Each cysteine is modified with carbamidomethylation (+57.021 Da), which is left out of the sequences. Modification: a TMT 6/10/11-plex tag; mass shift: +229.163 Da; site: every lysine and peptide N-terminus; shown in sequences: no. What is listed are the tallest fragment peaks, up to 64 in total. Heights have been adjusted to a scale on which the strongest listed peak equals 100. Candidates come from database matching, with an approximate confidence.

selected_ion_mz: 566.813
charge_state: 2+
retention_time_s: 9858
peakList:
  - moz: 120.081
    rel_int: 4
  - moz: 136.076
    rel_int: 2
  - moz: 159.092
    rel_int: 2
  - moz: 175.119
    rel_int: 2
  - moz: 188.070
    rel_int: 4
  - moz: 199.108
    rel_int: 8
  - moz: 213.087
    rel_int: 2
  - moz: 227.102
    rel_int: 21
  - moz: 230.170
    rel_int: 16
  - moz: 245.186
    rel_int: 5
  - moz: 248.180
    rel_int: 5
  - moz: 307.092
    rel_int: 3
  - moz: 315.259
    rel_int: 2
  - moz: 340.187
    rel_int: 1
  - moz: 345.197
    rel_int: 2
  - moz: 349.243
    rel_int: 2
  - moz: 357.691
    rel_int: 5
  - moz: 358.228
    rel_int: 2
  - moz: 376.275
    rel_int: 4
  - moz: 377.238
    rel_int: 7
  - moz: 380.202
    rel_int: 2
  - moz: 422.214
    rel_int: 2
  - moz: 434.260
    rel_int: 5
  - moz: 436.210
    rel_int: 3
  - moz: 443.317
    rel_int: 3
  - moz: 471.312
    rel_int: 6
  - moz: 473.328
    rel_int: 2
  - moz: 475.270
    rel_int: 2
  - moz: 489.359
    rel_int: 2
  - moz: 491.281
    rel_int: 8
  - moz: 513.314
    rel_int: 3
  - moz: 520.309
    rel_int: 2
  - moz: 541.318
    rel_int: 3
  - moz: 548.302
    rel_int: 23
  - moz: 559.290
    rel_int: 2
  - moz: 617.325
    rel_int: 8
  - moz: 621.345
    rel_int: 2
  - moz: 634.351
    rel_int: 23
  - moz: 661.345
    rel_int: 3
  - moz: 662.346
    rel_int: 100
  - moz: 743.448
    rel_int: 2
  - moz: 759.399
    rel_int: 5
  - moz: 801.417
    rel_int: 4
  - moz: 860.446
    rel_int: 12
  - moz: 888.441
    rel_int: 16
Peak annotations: 662.35 (b5), 634.35 (a5), 548.30 (b4), 227.10 (int(PE)), 230.17 (cleaved tag), 888.44 (b7), 860.45 (a7), 491.28 (b3), 199.11 (int(PE-CO)), 377.24 (b1), 245.19 (y2), 759.40 (b6), 434.26 (b2), 120.08 (Imm-F), 349.24 (a1), 520.31 (a4), 340.19 (int(PEL))
Suggested sequence: FGGGNPELL - 99%
Modifications: only the fixed ones
Matched intensity: 75%
Bond coverage: 7 of 8
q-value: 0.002
Source protein: Trifunctional enzyme subunit alpha, mitochondrial (HADHA, P40939)
Location: 611-619
Organism: Homo sapiens
Observed mass: 1131.611 Da

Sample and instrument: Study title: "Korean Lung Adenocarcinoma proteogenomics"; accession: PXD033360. Biological source: Homo sapiens. The sample: material: lung tissue; clinical group: never-smoker lung adenocarcinoma without EGFR or ALK alteration; extract: tryptic peptides, high-pH reversed-phase fraction, global proteome; fraction: 16. Digestion was done with trypsin. Precursors were fragmented using HCD; instrument: Q Exactive.